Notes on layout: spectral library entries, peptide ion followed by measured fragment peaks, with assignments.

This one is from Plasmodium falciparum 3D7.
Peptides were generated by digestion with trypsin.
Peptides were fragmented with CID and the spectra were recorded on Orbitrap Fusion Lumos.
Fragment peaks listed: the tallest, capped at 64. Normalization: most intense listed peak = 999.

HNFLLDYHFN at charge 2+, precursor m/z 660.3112
235.084;36 <b2-NH3>
252.110;171 <b2>
280.130;72 <y2>
285.135;29 <int. HF>
301.130;157 <int. YH>
375.207;21
381.167;171 <b3-H2O>
399.178;101 <b3>
416.150;28
417.188;93 <y3>
448.196;119 <int. YHF>
466.755;20
467.244;34
497.752;22
498.233;22
506.754;250
511.745;43 <b8-H2O++>
512.263;94 <b4>
512.740;35
520.751;999 <b8++>
562.244;22 <y4-H2O>
563.225;113 <y4-NH3>
580.247;564 <y4>
580.331;40
580.790;64
585.278;33 <b9-H2O++>
585.775;88 <b9-NH3++>
594.286;555 <b9++>
597.353;41 <a5>
603.297;75
608.316;34 <b5-NH3>
625.347;113 <b5>
634.117;44
634.286;24
678.259;26 <y5-NH3>
695.280;149 <y5>
696.273;36
722.361;34 <b6-H2O>
723.350;76 <b6-NH3>
740.373;781 <b6>
761.407;23
789.361;22
791.355;23
808.364;154 <y6>
886.392;38
903.436;368 <b7>
921.447;150 <y7>
936.449;34
1023.456;28
1040.494;164 <b8>
1050.489;31
1051.496;77 <y8-NH3>
1068.516;276 <y8>
1165.536;24 <y9-NH3>
1182.561;168 <y9>
1193.518;34
Assignment confidence: secure